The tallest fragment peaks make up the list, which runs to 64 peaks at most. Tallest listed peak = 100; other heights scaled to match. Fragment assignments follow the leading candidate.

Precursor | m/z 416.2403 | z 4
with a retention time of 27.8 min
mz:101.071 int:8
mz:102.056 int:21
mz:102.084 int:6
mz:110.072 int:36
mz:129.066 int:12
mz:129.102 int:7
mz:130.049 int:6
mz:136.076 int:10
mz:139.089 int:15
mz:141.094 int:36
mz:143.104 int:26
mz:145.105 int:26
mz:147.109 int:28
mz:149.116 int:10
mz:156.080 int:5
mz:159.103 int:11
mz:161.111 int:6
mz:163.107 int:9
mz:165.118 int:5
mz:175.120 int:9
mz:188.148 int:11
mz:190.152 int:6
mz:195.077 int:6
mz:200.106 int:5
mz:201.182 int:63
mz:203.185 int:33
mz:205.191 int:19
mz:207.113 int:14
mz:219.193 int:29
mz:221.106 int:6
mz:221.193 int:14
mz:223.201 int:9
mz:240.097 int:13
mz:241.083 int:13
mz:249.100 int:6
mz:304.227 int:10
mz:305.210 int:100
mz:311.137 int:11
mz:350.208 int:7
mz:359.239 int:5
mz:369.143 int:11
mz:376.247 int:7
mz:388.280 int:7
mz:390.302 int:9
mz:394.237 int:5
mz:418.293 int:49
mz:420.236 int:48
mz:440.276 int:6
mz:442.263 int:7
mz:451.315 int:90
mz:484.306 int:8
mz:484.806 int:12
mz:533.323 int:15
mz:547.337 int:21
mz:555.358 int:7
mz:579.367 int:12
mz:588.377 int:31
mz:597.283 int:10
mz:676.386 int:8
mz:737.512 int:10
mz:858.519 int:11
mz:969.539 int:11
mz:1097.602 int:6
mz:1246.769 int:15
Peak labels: y(1) = 451.315 | y(2) = 588.377 | y(4)²⁺ = 394.237 | y(5) = 858.519 | b(1) = 418.293 | b(2) = 547.337 | b(3) = 676.386 | y(3)-NH3²⁺ = 350.208 | y(6)-NH3 = 969.539 | y(7)-H2O = 1097.602 | a(1) = 390.302 | imm. Q = 101.071 | imm. H = 110.072 | intact tag = 305.210
Leading candidate: (+304.21)-LEEQAAQHK(+304.21) (0.99)
Chemical formula: C58[13C]14H120N20[15N]2O22
Calculated monoisotopic mass: 1660.9358 Da
Intensity explained: 36%
From protein: Plectin (PLEC, Q15149)
Location: 2017-2025
Order taken from the database: A6-Q7

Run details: This sample is of Homo sapiens origin. Digestion: trypsin. Which instrument? TripleTOF 5600.